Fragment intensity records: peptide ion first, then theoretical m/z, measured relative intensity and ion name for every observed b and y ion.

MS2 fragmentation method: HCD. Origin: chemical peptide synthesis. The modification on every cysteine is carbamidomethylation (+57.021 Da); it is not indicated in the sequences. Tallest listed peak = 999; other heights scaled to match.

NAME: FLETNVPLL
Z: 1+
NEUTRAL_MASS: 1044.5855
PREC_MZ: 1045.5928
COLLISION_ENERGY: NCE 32
[245.186,222] y(2)
[261.160,774] b(2)
[342.239,999] y(3)
[390.202,462] b(3)
[441.307,162] y(4)
[491.250,142] b(4)
[605.293,317] b(5)
[704.361,401] b(6)

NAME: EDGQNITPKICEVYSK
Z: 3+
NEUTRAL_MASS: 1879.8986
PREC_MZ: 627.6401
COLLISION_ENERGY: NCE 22
[234.145,4] y(2)
[245.077,32] b(2)
[393.179,7] y(6)^2+
[397.208,7] y(3)
[430.157,9] b(4)
[513.768,28] y(8)^2+
[544.200,6] b(5)
[562.294,389] y(9)^2+
[612.818,999] y(10)^2+
[625.319,15] y(5)
[657.284,16] b(6)
[669.360,177] y(11)^2+
[726.382,343] y(12)^2+
[785.350,31] y(6)
[790.411,16] y(13)^2+
[818.922,166] y(14)^2+
[876.435,30] y(15)^2+
[898.434,7] y(7)

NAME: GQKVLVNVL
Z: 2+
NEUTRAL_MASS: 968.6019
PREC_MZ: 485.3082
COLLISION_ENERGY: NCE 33
[132.102,723] y(1)
[186.087,264] b(2)
[231.170,428] y(2)
[314.182,160] b(3)
[345.213,24] y(3)
[370.227,39] b(7)^2+
[413.251,550] b(4)
[526.335,603] b(5)
[625.403,754] b(6)
[739.446,999] b(7)
[784.529,101] y(7)
[838.515,149] b(8)

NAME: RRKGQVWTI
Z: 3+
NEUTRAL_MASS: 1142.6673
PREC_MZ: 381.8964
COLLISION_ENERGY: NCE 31
[132.102,999] y(1)
[233.150,449] y(2)
[249.667,61] b(4)^2+
[313.210,74] b(2)
[313.696,436] b(5)^2+
[363.230,530] b(6)^2+
[456.270,965] b(7)^2+
[506.794,536] b(8)^2+
[626.385,72] b(5)
[725.453,146] b(6)

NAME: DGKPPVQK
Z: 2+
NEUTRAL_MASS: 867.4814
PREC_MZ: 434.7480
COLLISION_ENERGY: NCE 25
[147.113,999] y(1)
[275.171,480] y(2)
[594.325,488] b(6)
[722.383,134] b(7)

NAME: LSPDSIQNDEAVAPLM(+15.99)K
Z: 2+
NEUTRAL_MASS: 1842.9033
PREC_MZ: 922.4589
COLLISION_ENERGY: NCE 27
[147.113,63] y(1)
[201.123,148] b(2)
[294.148,134] y(2)
[500.235,92] b(5)
[504.285,999] y(4)
[575.322,495] y(5)
[674.391,82] y(6)
[822.401,867] y(15)^2+
[989.497,132] y(9)
[1103.540,178] y(10)
[1231.599,294] y(11)
[1269.596,104] b(12)
[1344.683,120] y(12)

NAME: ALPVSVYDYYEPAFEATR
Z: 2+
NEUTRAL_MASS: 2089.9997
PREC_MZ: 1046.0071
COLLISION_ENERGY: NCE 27
[175.119,144] y(1)
[282.181,290] b(3)
[347.204,92] y(3)
[381.250,155] b(4)
[468.282,176] b(5)
[476.246,145] y(4)
[567.350,185] b(6)
[730.413,95] b(7)
[791.405,999] y(7)
[920.447,474] y(8)
[953.947,502] y(16)^2+
[1083.510,688] y(9)
[1246.574,512] y(10)
[1361.601,607] y(11)
[1524.664,955] y(12)
[1623.733,285] y(13)
[1710.765,227] y(14)

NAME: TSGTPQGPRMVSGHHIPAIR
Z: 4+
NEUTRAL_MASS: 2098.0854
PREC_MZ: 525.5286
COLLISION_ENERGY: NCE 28
[175.119,60] y(1)
[189.087,217] b(2)
[246.108,14] b(3)
[347.156,19] b(4)
[353.722,146] y(6)^2+
[422.251,12] y(7)^2+
[456.293,394] y(4)
[569.377,129] y(5)
[584.986,708] y(16)^3+
[618.669,119] y(17)^3+
[637.676,999] y(18)^3+
[666.687,449] y(19)^3+
[706.436,83] y(6)
[876.976,77] y(16)^2+